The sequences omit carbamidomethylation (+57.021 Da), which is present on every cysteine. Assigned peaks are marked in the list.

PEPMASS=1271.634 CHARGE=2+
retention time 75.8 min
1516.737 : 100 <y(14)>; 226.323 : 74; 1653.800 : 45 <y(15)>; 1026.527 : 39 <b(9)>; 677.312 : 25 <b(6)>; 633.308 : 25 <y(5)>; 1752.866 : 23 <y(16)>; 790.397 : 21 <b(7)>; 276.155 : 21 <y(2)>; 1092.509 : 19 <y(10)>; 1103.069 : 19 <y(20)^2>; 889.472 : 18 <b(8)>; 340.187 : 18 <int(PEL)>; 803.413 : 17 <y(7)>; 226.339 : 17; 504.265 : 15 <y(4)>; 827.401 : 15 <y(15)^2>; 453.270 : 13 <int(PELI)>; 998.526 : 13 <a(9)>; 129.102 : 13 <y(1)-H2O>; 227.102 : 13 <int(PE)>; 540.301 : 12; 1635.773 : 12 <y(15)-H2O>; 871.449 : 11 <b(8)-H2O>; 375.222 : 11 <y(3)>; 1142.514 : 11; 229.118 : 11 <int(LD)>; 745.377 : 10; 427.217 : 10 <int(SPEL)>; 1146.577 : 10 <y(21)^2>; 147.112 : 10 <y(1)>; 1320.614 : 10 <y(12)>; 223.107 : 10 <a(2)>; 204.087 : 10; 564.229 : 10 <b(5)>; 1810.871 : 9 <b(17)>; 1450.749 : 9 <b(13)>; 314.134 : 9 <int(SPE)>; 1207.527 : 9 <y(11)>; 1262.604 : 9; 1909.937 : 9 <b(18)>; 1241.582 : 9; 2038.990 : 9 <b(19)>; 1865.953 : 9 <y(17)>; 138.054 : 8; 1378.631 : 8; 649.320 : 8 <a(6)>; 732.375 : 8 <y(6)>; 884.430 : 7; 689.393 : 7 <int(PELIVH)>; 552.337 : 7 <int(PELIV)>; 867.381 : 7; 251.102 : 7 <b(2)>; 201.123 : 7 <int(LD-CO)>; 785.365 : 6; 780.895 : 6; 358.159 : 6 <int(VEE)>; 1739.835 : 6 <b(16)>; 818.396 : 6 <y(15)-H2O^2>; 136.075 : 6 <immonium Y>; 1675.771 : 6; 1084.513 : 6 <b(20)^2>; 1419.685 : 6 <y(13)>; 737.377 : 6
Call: SYSPELIVHPVLDSSDAVEEVEK, 0.99
Modifications: none
Chemical formula: C112H176N26O41
Theoretical neutral mass: 2541.2486 Da
Matched intensity: 78%
Cleavages seen: 18 of 22
Observed mass: 2541.253 Da
Residues the ladder does not order: S1-Y2, P4-E5, S14-D16

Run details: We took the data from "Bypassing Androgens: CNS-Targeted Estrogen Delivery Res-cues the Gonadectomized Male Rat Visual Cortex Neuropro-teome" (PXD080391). Species of origin: Rattus norvegicus. Sample details: strain: Brown Norway; material: visual cortex. Proteolysis was carried out with trypsin. The mass spectrometer was Orbitrap Exploris 480.